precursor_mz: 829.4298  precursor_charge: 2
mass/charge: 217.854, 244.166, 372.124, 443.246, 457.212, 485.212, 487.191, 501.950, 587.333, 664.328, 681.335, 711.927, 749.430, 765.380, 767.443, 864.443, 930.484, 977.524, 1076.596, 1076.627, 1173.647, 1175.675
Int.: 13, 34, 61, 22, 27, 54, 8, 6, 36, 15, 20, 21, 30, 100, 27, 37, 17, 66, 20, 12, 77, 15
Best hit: C[Pyro-carbamidomethyl]LDIPVLVTEQYPK
Probability correct: 70%
Peak identities: 765.380 (y(6)) | 1173.647 (y(10)) | 977.524 (y(8)) | 372.124 (b(3)) | 485.212 (b(4)) | 864.443 (y(7)) | 587.333 (y(10)++) | 244.166 (y(2)) | 457.212 (a(4)) | 681.335 (b(6)) | 1076.596 (y(9)) | 664.328 (y(5))

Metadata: The material is from Chlamydomonas reinhardtii. Recorded for this sample: material: purified mitochondria; extract: immunoprecipitation eluate. Proteins were digested with trypsin. Measurements were performed with Q Exactive as the instrument.